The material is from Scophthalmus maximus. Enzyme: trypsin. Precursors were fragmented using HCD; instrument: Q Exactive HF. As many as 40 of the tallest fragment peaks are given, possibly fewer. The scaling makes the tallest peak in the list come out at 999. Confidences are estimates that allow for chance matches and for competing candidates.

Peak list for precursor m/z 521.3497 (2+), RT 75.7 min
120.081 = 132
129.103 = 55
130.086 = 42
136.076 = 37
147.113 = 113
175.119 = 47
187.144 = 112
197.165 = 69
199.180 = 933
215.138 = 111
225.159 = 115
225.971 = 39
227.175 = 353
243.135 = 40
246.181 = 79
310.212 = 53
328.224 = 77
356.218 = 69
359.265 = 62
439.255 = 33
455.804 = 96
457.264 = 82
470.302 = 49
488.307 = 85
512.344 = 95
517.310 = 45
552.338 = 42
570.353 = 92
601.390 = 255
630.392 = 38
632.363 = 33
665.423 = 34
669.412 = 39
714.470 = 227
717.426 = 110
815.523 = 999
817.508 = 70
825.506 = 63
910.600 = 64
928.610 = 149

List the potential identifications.
LLTLLELVK (99%)

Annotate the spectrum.
129.103 (y1-H2O+); 130.086 (y1-NH3+); 147.113 (y1+); 187.144 (internal-LT-CO); 199.180 (a2+); 215.138 (internal-LT); 227.175 (b2+); 243.135 (internal-LE); 246.181 (y2+); 310.212 (b3-H2O+); 328.224 (b3+); 356.218 (internal-LLE); 359.265 (y3+); 455.804 (y8-H2O++); 457.264 (internal-TLLE); 470.302 (y4-H2O+); 488.307 (y4+); 512.344 (precursor-H2O++); 601.390 (y5+); 665.423 (b6-H2O+); 714.470 (y6+); 815.523 (y7+); 910.600 (y8-H2O+); 928.610 (y8+)

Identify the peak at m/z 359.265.
m/z 359.265 is due to y3+, that is, the last 3 residues (LVK), charge 1+.

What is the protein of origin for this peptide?
NADH-ubiquinone oxidoreductase chain 2 (ND2, F8R8N3), residues 264 to 272.

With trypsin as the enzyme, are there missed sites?
Zero.

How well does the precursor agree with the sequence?
The computed m/z is 521.3495; the error is therefore +0.3 ppm.